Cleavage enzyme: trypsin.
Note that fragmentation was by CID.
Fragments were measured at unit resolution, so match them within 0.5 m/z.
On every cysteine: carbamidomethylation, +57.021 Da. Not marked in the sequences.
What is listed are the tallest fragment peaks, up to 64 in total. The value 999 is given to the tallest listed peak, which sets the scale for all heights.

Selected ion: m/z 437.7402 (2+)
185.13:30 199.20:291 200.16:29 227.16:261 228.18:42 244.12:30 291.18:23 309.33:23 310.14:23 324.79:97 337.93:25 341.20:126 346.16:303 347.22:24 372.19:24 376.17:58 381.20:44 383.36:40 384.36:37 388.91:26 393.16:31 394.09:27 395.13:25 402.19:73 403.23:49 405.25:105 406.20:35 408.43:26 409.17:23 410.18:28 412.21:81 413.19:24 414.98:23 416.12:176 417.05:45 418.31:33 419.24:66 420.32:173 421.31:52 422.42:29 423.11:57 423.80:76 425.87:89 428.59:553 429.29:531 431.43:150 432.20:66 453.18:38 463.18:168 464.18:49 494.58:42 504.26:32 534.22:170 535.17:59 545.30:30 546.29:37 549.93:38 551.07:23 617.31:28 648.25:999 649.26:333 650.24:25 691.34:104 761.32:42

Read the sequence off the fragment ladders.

The precursor sits at m/z 437.7402 with charge 2+, so the neutral mass is 873.466 Da.

y series, reading in from the C-terminus, initial value water plus a proton (19.018):
y? 376.17: +357.15 = a stretch of undetermined residues
y? 463.18: +87.01 = S
y? 534.22: +71.04 = A
y? 648.25: +114.03 = N
y? 761.32: +113.07 = L/I
MH+ minus the last y ion: 113.15 = L/I

The b series is read from the N-terminus and starts from a proton (1.007):
b2 227.16: +226.15 = a mass that would fit E + P, or L/I + L/I
b3 341.20: +114.04 = N
b4 412.21: +71.01 = A

From these steps alone: LLNAS[357.15 Da]. Each L may be isoleucine.

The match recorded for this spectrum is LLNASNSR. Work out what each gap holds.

NSR weighs 357.176, for the gap of 357.15.
Total: 873.467 Da calculated, 873.466 Da from the precursor.

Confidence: firm, 99%
Fragment ions: 376.17 is y3, 463.18 is y4, 534.22 is y5, 648.25 is y6, 324.79 is y6²⁺, 761.32 is y7, 227.16 is b2, 341.20 is b3, 412.21 is b4, 244.12 is y2-H2O, 199.20 is a2, 428.59 is precursor-H2O²⁺, 413.19 is b4 iso1, 464.18 is y4 iso1, 535.17 is y5 iso1, 649.26 is y6 iso1